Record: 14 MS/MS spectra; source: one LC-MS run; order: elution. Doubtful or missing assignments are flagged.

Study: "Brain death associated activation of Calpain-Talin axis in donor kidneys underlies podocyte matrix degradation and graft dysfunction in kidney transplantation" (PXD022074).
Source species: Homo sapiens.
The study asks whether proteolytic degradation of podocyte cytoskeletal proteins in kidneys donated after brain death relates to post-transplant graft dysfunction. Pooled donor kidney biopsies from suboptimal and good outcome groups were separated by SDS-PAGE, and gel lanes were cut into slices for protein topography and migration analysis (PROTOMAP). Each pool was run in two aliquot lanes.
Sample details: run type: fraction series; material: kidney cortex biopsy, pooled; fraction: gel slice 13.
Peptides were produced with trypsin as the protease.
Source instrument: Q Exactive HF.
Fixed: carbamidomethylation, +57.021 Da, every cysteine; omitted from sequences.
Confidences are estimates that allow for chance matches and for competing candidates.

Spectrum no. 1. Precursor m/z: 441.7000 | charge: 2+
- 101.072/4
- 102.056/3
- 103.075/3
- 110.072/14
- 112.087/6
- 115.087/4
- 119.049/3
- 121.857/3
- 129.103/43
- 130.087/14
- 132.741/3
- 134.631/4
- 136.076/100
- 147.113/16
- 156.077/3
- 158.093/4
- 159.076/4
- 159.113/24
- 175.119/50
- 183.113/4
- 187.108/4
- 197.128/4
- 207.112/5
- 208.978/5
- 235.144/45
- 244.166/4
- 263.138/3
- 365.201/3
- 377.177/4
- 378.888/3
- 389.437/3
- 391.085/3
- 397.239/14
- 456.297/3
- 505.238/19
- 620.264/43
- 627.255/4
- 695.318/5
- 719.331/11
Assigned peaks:
175.119	y(1)
377.177	y(3)
505.238	y(4)
620.264	y(5)
719.331	y(6)
263.138	b(2)
158.093	y(1)-NH3
235.144	a(2)
101.072	Imm-Q
112.087	Imm-R-NH3
136.076	Imm-Y
Ranked matches:
1. YVDQSDR - 0.99

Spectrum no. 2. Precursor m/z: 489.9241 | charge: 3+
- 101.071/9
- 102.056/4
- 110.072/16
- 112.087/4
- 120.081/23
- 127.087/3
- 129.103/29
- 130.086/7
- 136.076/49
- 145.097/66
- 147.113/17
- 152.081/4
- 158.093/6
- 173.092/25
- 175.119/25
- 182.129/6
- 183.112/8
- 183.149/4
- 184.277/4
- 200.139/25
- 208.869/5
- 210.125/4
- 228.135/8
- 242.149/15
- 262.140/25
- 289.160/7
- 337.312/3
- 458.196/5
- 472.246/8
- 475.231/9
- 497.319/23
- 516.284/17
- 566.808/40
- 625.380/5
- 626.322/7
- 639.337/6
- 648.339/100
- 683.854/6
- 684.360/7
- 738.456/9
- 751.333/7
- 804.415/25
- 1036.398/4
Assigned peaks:
175.119	y(1)
804.415	y(8)
516.284	y(10)^2+
566.808	y(11)^2+
648.339	y(12)^2+
683.854	y(13)^2+
173.092	b(2)
158.093	y(1)-NH3
475.231	y(5)-H2O
639.337	y(12)-H2O^2+
145.097	a(2)
112.087	Imm-R-NH3
136.076	Imm-Y
684.360	y(13)^2+ 13C
Ranked matches:
1. TAYTARPITSSSGR - 0.90

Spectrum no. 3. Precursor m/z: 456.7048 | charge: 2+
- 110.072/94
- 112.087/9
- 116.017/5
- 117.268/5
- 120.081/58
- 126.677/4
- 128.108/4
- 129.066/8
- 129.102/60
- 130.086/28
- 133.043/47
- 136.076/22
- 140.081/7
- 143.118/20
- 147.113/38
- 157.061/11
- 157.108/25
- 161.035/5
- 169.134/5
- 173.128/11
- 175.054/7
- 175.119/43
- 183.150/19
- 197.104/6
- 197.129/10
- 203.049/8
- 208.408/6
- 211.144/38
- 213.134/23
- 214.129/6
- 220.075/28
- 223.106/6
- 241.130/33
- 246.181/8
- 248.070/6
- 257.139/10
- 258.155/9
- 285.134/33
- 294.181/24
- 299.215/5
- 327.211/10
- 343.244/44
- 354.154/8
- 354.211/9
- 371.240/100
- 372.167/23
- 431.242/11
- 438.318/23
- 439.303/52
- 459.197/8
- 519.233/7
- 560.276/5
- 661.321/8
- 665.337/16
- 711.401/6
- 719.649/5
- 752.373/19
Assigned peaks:
147.113	y(1)
294.181	y(2)
431.242	y(3)
665.337	y(5)
752.373	y(6)
248.070	b(2)
129.102	y(1)-H2O
130.086	y(1)-NH3
133.043	a(1)
220.075	a(2)
354.154	int(SFH-H2O)
372.167	int(SFH)
459.197	int(SSFH)
519.233	int(SFHF)
110.072	Imm-H
120.081	Imm-F
Ranked matches:
1. CSSFHFK - 0.98

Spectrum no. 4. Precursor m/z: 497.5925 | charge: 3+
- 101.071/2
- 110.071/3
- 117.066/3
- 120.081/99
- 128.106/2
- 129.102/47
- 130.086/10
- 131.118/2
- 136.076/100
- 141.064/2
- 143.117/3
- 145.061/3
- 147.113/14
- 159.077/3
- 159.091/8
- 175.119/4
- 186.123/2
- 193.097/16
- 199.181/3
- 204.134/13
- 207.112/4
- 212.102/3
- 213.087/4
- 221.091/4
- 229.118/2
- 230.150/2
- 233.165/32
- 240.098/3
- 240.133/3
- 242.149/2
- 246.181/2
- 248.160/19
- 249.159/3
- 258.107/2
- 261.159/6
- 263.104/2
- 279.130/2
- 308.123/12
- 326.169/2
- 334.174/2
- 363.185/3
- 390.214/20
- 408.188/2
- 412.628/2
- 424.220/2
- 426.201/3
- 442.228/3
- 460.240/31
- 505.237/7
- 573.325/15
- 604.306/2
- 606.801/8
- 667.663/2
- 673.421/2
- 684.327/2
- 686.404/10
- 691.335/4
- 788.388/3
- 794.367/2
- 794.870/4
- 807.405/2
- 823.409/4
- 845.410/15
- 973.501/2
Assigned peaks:
147.113	y(1)
204.134	y(2)
390.214	y(3)
505.237	y(4)
604.306	y(5)
691.335	y(6)
788.388	y(7)
845.410	y(8)
973.501	y(9)
261.159	b(2)
129.102	y(1)-H2O
130.086	y(1)-NH3
186.123	y(2)-H2O
606.801	y(11)-H2O^2+
233.165	a(2)
240.098	int(QE-H2O)
242.149	int(LQ)
258.107	int(QE)
101.071	Imm-Q
120.081	Imm-F
159.091	Imm-W
Ranked matches:
1. FLQEKGPSVDWGK - 0.99

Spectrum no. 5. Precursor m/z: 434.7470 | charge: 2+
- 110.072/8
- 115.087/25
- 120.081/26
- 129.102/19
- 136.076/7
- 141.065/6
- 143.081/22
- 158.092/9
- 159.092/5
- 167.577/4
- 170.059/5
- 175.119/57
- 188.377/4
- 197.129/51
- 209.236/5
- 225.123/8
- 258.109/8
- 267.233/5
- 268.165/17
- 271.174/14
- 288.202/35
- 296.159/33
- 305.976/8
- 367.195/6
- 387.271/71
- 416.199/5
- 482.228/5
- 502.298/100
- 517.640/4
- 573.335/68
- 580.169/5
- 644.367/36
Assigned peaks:
175.119	y(1)
288.202	y(2)
387.271	y(3)
644.367	y(5)
225.123	b(2)
482.228	b(4)
158.092	y(1)-NH3
271.174	y(2)-NH3
197.129	a(2)
258.109	int(QE)
Ranked matches:
1. [Gln->pyro-Glu]-QIQEVIR - 0.95

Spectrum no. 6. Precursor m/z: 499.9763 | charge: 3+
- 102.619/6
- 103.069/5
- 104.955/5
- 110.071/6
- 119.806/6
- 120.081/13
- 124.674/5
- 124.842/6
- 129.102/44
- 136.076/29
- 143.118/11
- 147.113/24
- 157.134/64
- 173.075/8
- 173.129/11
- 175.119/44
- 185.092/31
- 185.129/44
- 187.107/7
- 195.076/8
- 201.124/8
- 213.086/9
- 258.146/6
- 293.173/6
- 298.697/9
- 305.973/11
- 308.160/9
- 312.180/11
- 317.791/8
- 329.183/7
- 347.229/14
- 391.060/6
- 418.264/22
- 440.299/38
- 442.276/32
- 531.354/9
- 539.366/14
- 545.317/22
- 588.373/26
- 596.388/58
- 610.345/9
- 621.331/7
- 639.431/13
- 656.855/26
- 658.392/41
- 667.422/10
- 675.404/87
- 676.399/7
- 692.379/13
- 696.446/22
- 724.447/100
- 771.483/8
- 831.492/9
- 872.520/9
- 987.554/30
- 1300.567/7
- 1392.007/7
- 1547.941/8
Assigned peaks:
147.113	y(1)
347.229	y(3)
418.264	y(4)
531.354	y(5)
588.373	y(6)
675.404	y(7)
831.492	y(9)
440.299	b(4)
539.366	b(5)
596.388	b(6)
298.697	b(6)^2+
667.422	b(7)
724.447	b(8)
129.102	y(1)-H2O
201.124	y(4)-NH3^2+
639.431	a(7)
258.146	int(SGL)
329.183	int(SGLA)
Ranked matches:
1. RVAIVGAGVSGLASIK - 0.99

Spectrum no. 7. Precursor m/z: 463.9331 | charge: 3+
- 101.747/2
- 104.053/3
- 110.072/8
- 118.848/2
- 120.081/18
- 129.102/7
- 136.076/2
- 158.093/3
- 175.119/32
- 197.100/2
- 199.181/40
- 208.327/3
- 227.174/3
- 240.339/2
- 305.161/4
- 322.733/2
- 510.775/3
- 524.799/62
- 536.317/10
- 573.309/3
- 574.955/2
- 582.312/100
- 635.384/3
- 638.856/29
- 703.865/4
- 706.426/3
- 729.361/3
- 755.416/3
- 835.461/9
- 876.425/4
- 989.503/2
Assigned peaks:
175.119	y(1)
536.317	y(4)
635.384	y(5)
706.426	y(6)
835.461	y(7)
524.799	y(9)^2+
582.312	y(10)^2+
638.856	y(11)^2+
227.174	b(2)
755.416	b(7)
158.093	y(1)-NH3
573.309	y(10)-H2O^2+
199.181	a(2)
120.081	Imm-F
Ranked matches:
1. LIDGREAVTFLR - 0.99

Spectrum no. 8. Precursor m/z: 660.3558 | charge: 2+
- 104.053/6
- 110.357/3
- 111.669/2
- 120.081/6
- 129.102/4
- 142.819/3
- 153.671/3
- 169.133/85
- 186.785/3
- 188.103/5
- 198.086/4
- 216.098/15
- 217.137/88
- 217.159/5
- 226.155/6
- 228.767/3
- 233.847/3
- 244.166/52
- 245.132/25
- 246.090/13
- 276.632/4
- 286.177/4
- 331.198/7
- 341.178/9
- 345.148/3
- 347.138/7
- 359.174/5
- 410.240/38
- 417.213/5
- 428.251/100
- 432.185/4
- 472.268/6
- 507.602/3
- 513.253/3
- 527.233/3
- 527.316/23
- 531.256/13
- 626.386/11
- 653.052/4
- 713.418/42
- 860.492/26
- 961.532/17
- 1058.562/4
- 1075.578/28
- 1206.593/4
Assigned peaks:
244.166	y(2)
331.198	y(3)
428.251	y(4)
527.316	y(5)
626.386	y(6)
713.418	y(7)
860.492	y(8)
961.532	y(9)
1075.578	y(10)
245.132	b(2)
359.174	b(3)
129.102	y(1)-H2O
226.155	y(2)-H2O
410.240	y(4)-H2O
472.268	y(9)-H2O^2+
1058.562	y(10)-NH3
217.137	a(2)
188.103	int(NT-CO)
198.086	int(NT-H2O)
216.098	int(NT)
246.090	int(MN)
286.177	int(SVV)
347.138	int(MNT)
104.053	Imm-M
120.081	Imm-F
Ranked matches:
1. IMNTFSVVPSPK - 0.99

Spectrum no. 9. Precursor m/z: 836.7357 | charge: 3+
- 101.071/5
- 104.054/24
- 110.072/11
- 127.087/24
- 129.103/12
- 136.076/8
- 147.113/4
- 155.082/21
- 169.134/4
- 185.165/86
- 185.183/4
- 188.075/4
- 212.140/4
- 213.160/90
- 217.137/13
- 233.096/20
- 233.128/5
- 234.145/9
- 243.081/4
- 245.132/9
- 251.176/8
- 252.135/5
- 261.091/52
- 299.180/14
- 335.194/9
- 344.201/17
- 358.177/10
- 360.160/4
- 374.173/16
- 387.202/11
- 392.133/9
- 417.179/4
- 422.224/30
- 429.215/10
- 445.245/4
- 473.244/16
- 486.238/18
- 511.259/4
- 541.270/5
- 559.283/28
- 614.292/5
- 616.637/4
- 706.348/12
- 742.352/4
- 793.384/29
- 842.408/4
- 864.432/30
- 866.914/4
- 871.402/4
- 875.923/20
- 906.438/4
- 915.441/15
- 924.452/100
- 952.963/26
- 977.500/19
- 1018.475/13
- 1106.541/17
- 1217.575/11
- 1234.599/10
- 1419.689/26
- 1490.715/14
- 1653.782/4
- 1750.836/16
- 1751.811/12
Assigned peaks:
147.113	y(1)
234.145	y(2)
335.194	y(3)
422.224	y(4)
559.283	y(5)
706.348	y(6)
793.384	y(7)
864.432	y(8)
977.500	y(9)
1106.541	y(10)
1234.599	y(11)
1419.689	y(13)
1490.715	y(14)
1653.782	y(15)
1750.836	y(16)
875.923	y(16)^2+
924.452	y(17)^2+
952.963	y(18)^2+
213.160	b(2)
344.201	b(3)
473.244	b(4)
1018.475	b(9)
129.103	y(1)-H2O
541.270	y(5)-H2O
1217.575	y(11)-NH3
866.914	y(16)-H2O^2+
915.441	y(17)-H2O^2+
185.165	a(2)
445.245	a(4)
127.087	int(GP-CO)
155.082	int(GP)
217.137	int(LM-CO)
233.096	int(ME-CO)
243.081	int(ME-H2O)
245.132	int(LM)
252.135	int(GPP)
261.091	int(ME)
358.177	int(PPY)
374.173	int(LME)
392.133	int(MEM)
429.215	int(PPYA)
486.238	int(PPYAG)
614.292	int(PPYAGQ)
101.071	Imm-Q
104.054	Imm-M
110.072	Imm-H
136.076	Imm-Y
Ranked matches:
1. VLMEMGPPYAGQQELASFHSTSK - 0.99

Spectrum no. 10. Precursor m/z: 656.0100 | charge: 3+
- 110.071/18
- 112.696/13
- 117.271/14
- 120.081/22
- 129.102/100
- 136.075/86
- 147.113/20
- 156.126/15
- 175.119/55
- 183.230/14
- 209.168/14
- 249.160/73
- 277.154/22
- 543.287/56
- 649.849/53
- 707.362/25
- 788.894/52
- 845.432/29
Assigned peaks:
175.119	y(1)
649.849	y(11)^2+
707.362	y(12)^2+
788.894	y(13)^2+
845.432	y(14)^2+
277.154	b(2)
249.160	a(2)
120.081	Imm-F
136.075	Imm-Y
Ranked matches:
1. YLLYDVNPPEGFNLRR - 0.90

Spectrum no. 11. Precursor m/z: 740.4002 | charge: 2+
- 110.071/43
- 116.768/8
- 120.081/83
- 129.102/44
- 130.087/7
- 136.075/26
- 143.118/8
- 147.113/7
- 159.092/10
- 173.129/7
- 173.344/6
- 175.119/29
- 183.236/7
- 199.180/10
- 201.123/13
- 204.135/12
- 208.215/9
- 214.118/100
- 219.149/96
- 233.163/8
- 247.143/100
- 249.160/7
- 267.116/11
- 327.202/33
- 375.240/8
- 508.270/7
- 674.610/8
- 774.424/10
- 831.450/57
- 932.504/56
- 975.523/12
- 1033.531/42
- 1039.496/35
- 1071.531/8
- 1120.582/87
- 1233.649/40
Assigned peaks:
175.119	y(1)
375.240	y(3)
774.424	y(7)
831.450	y(8)
932.504	y(9)
1033.531	y(10)
1120.582	y(11)
1233.649	y(12)
247.143	b(2)
508.270	y(10)-H2O^2+
219.149	a(2)
173.129	int(LS-CO)
201.123	int(LS)
120.081	Imm-F
159.092	Imm-W
Ranked matches:
1. VFLSTTGGGWVISR - 0.99

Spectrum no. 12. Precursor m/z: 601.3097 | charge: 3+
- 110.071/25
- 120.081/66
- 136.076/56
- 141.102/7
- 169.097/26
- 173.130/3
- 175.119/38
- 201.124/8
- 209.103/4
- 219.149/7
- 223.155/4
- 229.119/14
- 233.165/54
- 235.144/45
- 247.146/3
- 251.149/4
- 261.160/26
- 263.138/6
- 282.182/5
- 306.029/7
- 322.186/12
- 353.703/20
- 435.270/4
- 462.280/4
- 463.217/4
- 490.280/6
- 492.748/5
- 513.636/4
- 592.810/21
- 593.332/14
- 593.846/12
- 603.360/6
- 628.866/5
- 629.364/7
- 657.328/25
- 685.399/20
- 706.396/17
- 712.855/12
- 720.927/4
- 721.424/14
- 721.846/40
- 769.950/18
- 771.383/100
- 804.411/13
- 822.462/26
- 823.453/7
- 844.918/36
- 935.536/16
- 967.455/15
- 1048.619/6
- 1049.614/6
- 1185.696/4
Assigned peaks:
175.119	y(1)
706.396	y(5)
353.703	y(5)^2+
492.748	y(7)^2+
592.810	y(9)^2+
657.328	y(10)^2+
721.846	y(11)^2+
771.383	y(12)^2+
844.918	y(13)^2+
261.160	b(2)
967.455	y(7)-NH3
233.165	a(2)
173.130	int(SI-CO)
201.124	int(SI)
219.149	int(FV-CO)
229.119	int(VE)
247.146	int(FV)
120.081	Imm-F
136.076	Imm-Y
Ranked matches:
1. IFVEESIYDEFVRR - 0.99

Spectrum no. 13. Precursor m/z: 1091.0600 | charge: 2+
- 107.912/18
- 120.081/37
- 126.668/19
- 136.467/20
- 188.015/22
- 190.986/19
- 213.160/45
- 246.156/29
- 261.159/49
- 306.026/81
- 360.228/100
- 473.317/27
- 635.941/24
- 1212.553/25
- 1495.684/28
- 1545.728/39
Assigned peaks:
246.156	y(2)
1495.684	y(14)
213.160	b(2)
360.228	b(3)
473.317	b(4)
1545.728	y(15)-CH4SO
261.159	int(IF)
120.081	Imm-F
Ranked matches:
1. VIFLVNSGSEANELAM[Oxidation]LMAR - 0.60
2. VIFLVNSGSEANELAMLM[Oxidation]AR - 0.30

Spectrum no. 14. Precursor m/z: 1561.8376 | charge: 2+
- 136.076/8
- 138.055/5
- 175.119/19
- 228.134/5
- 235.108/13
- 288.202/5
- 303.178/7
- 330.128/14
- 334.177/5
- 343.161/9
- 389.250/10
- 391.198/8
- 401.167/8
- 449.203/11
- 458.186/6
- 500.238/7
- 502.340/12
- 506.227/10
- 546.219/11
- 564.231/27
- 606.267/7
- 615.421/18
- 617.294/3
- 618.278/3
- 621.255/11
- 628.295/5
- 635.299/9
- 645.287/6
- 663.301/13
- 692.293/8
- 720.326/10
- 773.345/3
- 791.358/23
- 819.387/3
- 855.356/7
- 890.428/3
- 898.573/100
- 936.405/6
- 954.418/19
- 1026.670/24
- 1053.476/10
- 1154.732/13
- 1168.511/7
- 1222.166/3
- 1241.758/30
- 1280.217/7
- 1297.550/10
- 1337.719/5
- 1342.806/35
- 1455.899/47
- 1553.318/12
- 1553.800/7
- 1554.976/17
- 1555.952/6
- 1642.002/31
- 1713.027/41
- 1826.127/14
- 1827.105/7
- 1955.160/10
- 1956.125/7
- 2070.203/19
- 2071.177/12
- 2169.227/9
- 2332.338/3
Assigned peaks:
175.119	y(1)
288.202	y(2)
389.250	y(3)
502.340	y(4)
615.421	y(5)
898.573	y(8)
1026.670	y(9)
1154.732	y(10)
1241.758	y(11)
1342.806	y(12)
1455.899	y(13)
1554.976	y(14)
1642.002	y(15)
1713.027	y(16)
1826.127	y(17)
1955.160	y(18)
2070.203	y(19)
2169.227	y(20)
2332.338	y(21)
1280.217	y(23)^2+
1337.719	y(24)^2+
235.108	b(2)
334.177	b(3)
449.203	b(4)
564.231	b(5)
663.301	b(6)
791.358	b(7)
954.418	b(8)
1053.476	b(9)
1168.511	b(10)
1297.550	b(11)
1222.166	y(22)-NH3^2+
546.219	b(5)-H2O
645.287	b(6)-H2O
773.345	b(7)-H2O
936.405	b(8)-H2O
1553.318	prec-NH3^2+
228.134	int(VQ)
330.128	int(VDD)
343.161	int(DVQ)
391.198	int(VQY)
401.167	int(AVDD)
458.186	int(DDVQ)
506.227	int(DVQY)
136.076	Imm-Y
Ranked matches:
1. YAVDDVQYVDEIASVLTSQKPSVLLTLR - 0.99